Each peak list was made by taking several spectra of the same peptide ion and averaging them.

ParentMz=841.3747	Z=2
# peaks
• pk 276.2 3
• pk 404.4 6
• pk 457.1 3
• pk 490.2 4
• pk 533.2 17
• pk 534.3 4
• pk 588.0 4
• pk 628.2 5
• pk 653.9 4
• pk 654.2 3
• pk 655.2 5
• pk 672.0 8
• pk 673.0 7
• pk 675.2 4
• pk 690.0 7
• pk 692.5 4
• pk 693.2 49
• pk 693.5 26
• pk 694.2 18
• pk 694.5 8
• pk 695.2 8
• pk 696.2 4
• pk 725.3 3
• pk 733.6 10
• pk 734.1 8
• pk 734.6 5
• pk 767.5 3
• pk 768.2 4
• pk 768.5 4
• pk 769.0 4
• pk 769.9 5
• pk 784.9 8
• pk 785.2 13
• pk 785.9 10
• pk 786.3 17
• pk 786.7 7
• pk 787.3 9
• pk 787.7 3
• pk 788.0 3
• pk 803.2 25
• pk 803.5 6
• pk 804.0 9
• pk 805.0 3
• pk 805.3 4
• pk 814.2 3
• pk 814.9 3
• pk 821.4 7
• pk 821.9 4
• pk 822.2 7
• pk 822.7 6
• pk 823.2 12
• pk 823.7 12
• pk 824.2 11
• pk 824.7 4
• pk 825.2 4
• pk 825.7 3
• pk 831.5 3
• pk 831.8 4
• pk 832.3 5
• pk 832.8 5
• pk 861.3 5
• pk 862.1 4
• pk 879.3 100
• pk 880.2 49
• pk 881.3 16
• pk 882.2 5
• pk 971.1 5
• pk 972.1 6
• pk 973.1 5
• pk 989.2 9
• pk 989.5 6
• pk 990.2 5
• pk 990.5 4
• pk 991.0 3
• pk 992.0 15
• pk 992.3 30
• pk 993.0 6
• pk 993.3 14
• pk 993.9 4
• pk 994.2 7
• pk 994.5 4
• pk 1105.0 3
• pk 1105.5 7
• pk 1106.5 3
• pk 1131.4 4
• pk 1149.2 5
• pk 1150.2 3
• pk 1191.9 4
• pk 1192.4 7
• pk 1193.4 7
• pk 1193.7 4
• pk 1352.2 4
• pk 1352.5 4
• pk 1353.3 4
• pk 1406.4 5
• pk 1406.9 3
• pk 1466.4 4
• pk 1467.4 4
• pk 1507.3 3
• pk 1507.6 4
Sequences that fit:
1. SQNC[Carbamidomethyl]SLIWC[Carbamidomethyl]EQTR	99%
Modified residues: carbamidomethylation on C4 and carbamidomethylation on C9; Elemental formula: C68H108N22O24S2; Calculated mass: 1680.7348 Da; Explained intensity: 46%; Bonds covered: 10 of 12; Protein: Hydroxyacylglutathione hydrolase GloC (gloC, P75849); Position in protein: 12-24; Species: Escherichia coli; Stretches of unproven order: S1-Q2, E10-Q11
Explained peaks:
mz,ion
276.2,y2
533.2,y4
693.2,y5
879.3,y6
992.3,y7
1105.5,y8
1192.4,y9
1352.5,y10
1466.4,y11
733.6,y11++
490.2,b4
803.2,b7
989.2,b8
1406.4,b11
1507.6,b12
675.2,y5-H2O
861.3,y6-H2O
785.2,b7-H2O
786.3,b7-NH3
1131.4,b9-H2O
534.3,y4 isotope
880.2,y6 isotope
1106.5,y8 isotope
1353.3,y10 isotope
1467.4,y11 isotope

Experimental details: Species sampled: Escherichia coli. Dissociation method: CID. Fragment masses are of low resolution, good to about 0.5 m/z.